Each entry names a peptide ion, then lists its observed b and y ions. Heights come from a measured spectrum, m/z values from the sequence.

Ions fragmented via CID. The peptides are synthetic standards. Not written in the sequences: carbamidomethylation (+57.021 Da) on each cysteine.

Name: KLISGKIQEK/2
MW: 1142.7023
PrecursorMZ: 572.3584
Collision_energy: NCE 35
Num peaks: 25
242.186 13 b2
250.166 1 b5 2+
276.155 5 y2
314.213 2 b6 2+
323.200 1 y5 2+
351.711 2 y6 2+
355.270 24 b3
395.227 6 y7 2+
404.214 9 y3
434.784 2 b8 2+
442.302 11 b4
451.769 30 y8 2+
499.306 18 b9 2+
499.324 18 b5
508.311 100 y9 2+
517.298 13 y4
627.419 13 b6
645.393 7 y5
702.414 33 y6
740.503 13 b7
789.446 92 y7
868.561 17 b8
902.531 98 y8
997.604 23 b9
1015.615 45 y9

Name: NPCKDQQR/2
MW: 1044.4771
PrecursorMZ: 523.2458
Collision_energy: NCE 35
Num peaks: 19
175.119 6 y1
212.103 4 b2
303.178 8 y2
308.131 1 b5 2+
337.683 4 y5 2+
372.134 11 b3
372.161 11 b6 2+
417.698 77 y6 2+
431.236 38 y3
436.190 1 b7 2+
466.224 100 y7 2+
500.229 18 b4
546.263 44 y4
615.255 18 b5
674.358 45 y5
743.314 5 b6
834.389 14 y6
871.373 4 b7
931.441 1 y7

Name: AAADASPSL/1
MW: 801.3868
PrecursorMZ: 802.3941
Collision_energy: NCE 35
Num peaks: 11
316.187 49 y3
329.146 8 b4
400.183 4 b5
403.219 31 y4
474.256 4 y5
487.215 100 b6
584.267 6 b7
589.283 6 y6
660.320 15 y7
671.299 18 b8
731.357 1 y8

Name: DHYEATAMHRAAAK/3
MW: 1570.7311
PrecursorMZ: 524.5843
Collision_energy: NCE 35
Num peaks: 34
147.113 1 y1
218.150 3 y2
253.093 36 b2
273.103 1 b4 2+
289.187 1 y3
327.196 3 y6 2+
360.224 2 y4
392.716 3 y7 2+
394.664 1 b7 2+
416.156 12 b3
428.235 4 y8 2+
478.758 6 y9 2+
514.277 21 y10 2+
516.325 7 y5
545.199 4 b4
578.798 30 y11 2+
606.764 3 b10 2+
616.236 5 b5
642.283 7 b11 2+
653.384 9 y6
660.330 100 y12 2+
677.802 7 b12 2+
713.320 16 b13 2+
717.284 1 b6
728.859 1 y13 2+
784.425 3 y7
788.321 2 b7
855.462 2 y8
919.361 1 b8
956.509 1 y9
1027.547 1 y10
1056.420 1 b9
1156.589 1 y11
1212.521 1 b10

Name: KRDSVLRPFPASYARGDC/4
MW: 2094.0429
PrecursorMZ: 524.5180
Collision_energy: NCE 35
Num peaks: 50
163.092 1 b4 3+
179.048 9 y1
200.619 1 b3 2+
285.843 1 b7 3+
289.621 2 y5 2+
293.669 1 b5 2+
294.075 1 y2
318.194 1 b8 3+
350.211 1 b6 2+
351.097 4 y3
367.217 5 b9 3+
371.153 22 y6 2+
399.568 26 b10 3+
414.669 28 y7 2+
423.247 58 b11 3+
428.262 2 b7 2+
450.187 1 y8 2+
452.258 34 b12 3+
466.219 1 y12 3+
476.788 1 b8 2+
487.262 1 b4
503.914 1 y13 3+
506.612 3 b13 3+
507.198 17 y4
530.291 1 b14 3+
536.937 1 y14 3+
550.322 32 b9 2+
565.947 1 y15 3+
572.248 1 y10 2+
578.235 53 y5
586.331 2 b5
598.849 1 b10 2+
601.332 4 b16 3+
604.290 1 y16 3+
620.774 1 y11 2+
634.367 100 b11 2+
639.674 47 b17 3+
656.323 1 y17 3+
677.883 18 b12 2+
699.415 1 b6
741.298 19 y6
755.367 1 y13 2+
759.415 15 b13 2+
794.933 1 b14 2+
828.331 24 y7
848.417 3 y15 2+
899.368 2 y8
901.495 1 b16 2+
952.569 1 b8
983.981 1 y17 2+

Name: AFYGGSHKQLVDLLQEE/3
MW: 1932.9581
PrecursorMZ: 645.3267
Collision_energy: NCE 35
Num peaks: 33
219.113 1 b2
277.103 9 y2
382.176 1 b3
405.162 6 y3
424.706 1 b8 2+
439.198 1 b4
488.735 1 b9 2+
496.219 1 b5
518.246 4 y4
545.277 2 b10 2+
583.251 1 b6
594.812 9 b11 2+
631.330 3 y5
676.364 1 y11 2+
708.867 9 b13 2+
720.310 1 b7
746.357 3 y6
748.391 1 y13 2+
765.409 40 b14 2+
776.902 2 y14 2+
829.438 100 b15 2+
845.425 1 y7
848.405 1 b8
858.434 13 y15 2+
893.960 66 b16 2+
931.968 1 y16 2+
958.509 1 y8
976.464 1 b9
1086.568 1 y9
1089.548 1 b10
1188.616 1 b11
1303.643 1 b12
1529.811 1 b14

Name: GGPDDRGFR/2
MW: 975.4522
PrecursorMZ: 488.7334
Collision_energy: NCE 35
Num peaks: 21
175.119 7 y1
212.103 1 b3
268.159 67 y4 2+
299.633 1 b6 2+
322.187 2 y2
325.672 100 y5 2+
327.130 2 b4
328.143 4 b7 2+
379.209 14 y3
383.186 2 y6 2+
401.678 12 b8 2+
431.712 9 y7 2+
442.157 7 b5
460.223 5 y8 2+
535.310 11 y4
598.258 4 b6
650.337 2 y5
655.279 1 b7
765.364 1 y6
802.348 14 b8
862.417 1 y7

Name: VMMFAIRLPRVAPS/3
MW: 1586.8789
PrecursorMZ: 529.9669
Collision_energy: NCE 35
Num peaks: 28
203.103 13 y2
231.116 10 b2
265.158 1 y5 2+
274.140 1 y3
362.157 2 b3
370.227 1 y7 2+
373.208 1 y4
425.227 6 b7 2+
448.277 3 y8 2+
481.769 3 b8 2+
504.819 3 y9 2+
509.225 3 b4
529.309 1 y5
540.338 5 y10 2+
580.262 1 b5
608.346 1 b10 2+
613.872 18 y11 2+
626.362 2 y6
657.880 1 b11 2+
679.392 100 y12 2+
693.346 25 b6
693.399 25 b12 2+
739.446 1 y7
741.925 2 b13 2+
744.913 22 y13 2+
849.447 1 b7
895.547 1 y8
962.531 1 b8

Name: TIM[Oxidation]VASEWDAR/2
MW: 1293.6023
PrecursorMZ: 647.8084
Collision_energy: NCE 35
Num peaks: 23
215.139 4 b2
246.156 7 y2
361.183 8 y3
362.174 16 b3
382.172 1 y6 2+
417.691 1 y7 2+
461.243 12 b4
467.225 1 y8 2+
532.280 21 b5
540.743 100 y9 2+
547.262 17 y4
597.285 1 y10 2+
619.312 11 b6
676.305 13 y5
748.355 7 b7
763.337 47 y6
834.374 37 y7
933.442 30 y8
934.434 16 b8
1049.461 6 b9
1080.478 33 y9
1120.498 3 b10
1193.562 1 y10

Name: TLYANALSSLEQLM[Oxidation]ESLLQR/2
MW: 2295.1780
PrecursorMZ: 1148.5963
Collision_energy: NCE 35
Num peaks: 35
378.202 1 b3
416.262 23 y3
449.239 2 b4
529.346 21 y4
563.282 2 b5
616.378 45 y5
634.320 9 b6
688.366 2 y11 2+
745.420 34 y6
747.404 18 b7
775.398 1 y13 2+
834.436 6 b8
867.459 4 y15 2+
892.456 50 y7
921.468 3 b9
924.480 1 y16 2+
1005.540 32 y8
1034.552 12 b10
1133.598 27 y9
1163.594 5 b11
1262.641 32 y10
1291.653 8 b12
1375.725 10 y11
1404.737 8 b13
1462.757 18 y12
1549.789 23 y13
1551.772 100 b14
1662.873 7 y14
1680.815 5 b15
1733.910 4 y15
1767.847 2 b16
1847.953 4 y16
1880.931 1 b17
1918.990 1 y17
1994.015 1 b18

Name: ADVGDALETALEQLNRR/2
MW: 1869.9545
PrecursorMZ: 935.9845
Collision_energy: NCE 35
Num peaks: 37
286.140 1 b3
331.220 1 y2
343.161 1 b4
445.263 1 y3
458.188 1 b5
500.288 1 y8 2+
529.225 1 b6
550.812 6 y9 2+
558.347 1 y4
615.333 1 y10 2+
642.309 1 b7
671.875 1 y11 2+
686.406 4 y5
707.394 52 y12 2+
764.908 1 y13 2+
771.352 1 b8
793.418 1 y14 2+
815.448 1 y6
842.952 100 y15 2+
848.929 1 b16 2+
872.400 1 b9
900.466 1 y16 2+
928.532 1 y7
943.437 1 b10
999.569 1 y8
1056.521 1 b11
1100.617 1 y9
1185.563 1 b12
1229.660 1 y10
1313.622 1 b13
1342.744 1 y11
1413.781 1 y12
1426.706 1 b14
1528.808 1 y13
1540.749 1 b15
1585.829 1 y14
1696.850 1 b16

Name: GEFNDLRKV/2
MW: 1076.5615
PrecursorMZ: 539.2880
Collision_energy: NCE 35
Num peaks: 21
187.071 9 b2
246.181 6 y2
258.187 1 y4 2+
315.700 1 y5 2+
334.140 3 b3
372.722 4 y6 2+
402.282 6 y3
416.701 1 b7 2+
446.256 70 y7 2+
448.183 1 b4
480.749 11 b8 2+
510.777 100 y8 2+
515.366 15 y4
563.210 3 b5
630.393 10 y5
676.294 1 b6
744.436 14 y6
832.395 9 b7
891.505 8 y7
960.490 2 b8
1020.547 1 y8

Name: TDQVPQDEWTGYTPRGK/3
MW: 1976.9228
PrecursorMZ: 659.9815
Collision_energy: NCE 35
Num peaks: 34
217.082 1 b2
229.148 1 y4 2+
279.672 1 y5 2+
345.140 7 b3
360.235 1 y3
361.203 1 y6 2+
389.714 1 y7 2+
440.238 1 y8 2+
444.209 12 b4
457.288 1 y4
533.277 1 y9 2+
541.262 1 b5
558.336 1 y5
597.799 1 y10 2+
655.312 1 y11 2+
669.320 1 b6
719.341 1 y12 2+
721.399 1 y6
767.868 100 y13 2+
778.421 1 y7
784.347 1 b7
817.402 14 y14 2+
879.468 1 y8
881.431 10 y15 2+
887.905 1 b15 2+
913.390 1 b8
916.416 1 b16 2+
938.945 1 y16 2+
1065.548 1 y9
1099.469 1 b9
1194.590 1 y10
1200.517 1 b10
1309.617 1 y11
1420.602 1 b12